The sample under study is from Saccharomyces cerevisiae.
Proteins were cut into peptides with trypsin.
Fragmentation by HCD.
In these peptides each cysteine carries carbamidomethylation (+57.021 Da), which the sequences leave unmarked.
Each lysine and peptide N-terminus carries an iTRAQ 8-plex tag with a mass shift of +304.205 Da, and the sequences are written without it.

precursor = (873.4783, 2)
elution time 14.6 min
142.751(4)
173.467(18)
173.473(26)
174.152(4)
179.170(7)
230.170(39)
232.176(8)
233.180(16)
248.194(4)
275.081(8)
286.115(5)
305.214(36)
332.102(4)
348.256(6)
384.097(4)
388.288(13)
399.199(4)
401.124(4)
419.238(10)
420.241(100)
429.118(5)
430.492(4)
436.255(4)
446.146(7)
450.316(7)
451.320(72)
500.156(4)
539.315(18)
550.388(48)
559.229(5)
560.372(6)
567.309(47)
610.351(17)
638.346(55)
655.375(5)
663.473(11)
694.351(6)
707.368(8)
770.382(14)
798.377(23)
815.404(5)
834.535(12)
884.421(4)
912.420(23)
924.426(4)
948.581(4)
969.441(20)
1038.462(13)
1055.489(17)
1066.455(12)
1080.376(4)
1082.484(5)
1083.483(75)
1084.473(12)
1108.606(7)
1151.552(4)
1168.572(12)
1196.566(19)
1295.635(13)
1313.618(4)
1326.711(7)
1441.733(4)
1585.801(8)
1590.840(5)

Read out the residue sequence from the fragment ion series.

Precursor m/z 873.4783, charge 2+, neutral mass 1744.942 Da.

The y series is read from the C-terminus and starts from water plus a proton (19.018):
y1 451.320: +432.302 = K(+304.21)
y2 550.388: +99.068 = V
y3 663.473: +113.085 = L/I
y5 834.535: +171.062 = tentatively G + N, order unknown
y6 948.581: +114.046 = N
y7 1108.606: +160.025 = C(+57.02)
y9 1326.711: +218.105 = tentatively A + F, order unknown
Mass difference, last y ion to MH+: 419.24 = D with the terminal +304.21

b-ion ladder, read starting at the N-terminus, from a single proton (1.007):
b1 420.241: +419.234 = D with the terminal +304.21
b2 567.309: +147.068 = F
b3 638.346: +71.037 = A
b4 798.377: +160.031 = C(+57.02)
b5 912.420: +114.043 = N
b6 969.441: +57.021 = G
b7 1083.483: +114.042 = N
b8 1196.566: +113.083 = L/I
b9 1295.635: +99.069 = V
Whole peptide (MH+, less water) minus the last b ion: 432.30 = K(+304.21)

The peptide that matches is DFACNGNIVK, with a calculated mass of 1744.939 Da. Caveat: nothing in these steps tells L from I.

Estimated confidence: 99%
Marked peaks: 275.081 -> internal CN, 286.115 -> internal NGN, 305.214 -> tag ion, 332.102 -> internal CNG, 399.199 -> internal NGNI, 420.241 -> b1, 446.146 -> internal CNGN, 451.320 -> y1, 539.315 -> a2, 550.388 -> y2, 567.309 -> b2, 610.351 -> a3, 638.346 -> b3, 663.473 -> y3, 770.382 -> a4, 798.377 -> b4, 834.535 -> y5, 884.421 -> a5, 912.420 -> b5, 948.581 -> y6, 969.441 -> b6, 1055.489 -> a7, 1066.455 -> b7-17, 1083.483 -> b7, 1084.473 -> b7 M+1, 1108.606 -> y7, 1168.572 -> a8, 1196.566 -> b8, 1295.635 -> b9, 1326.711 -> y9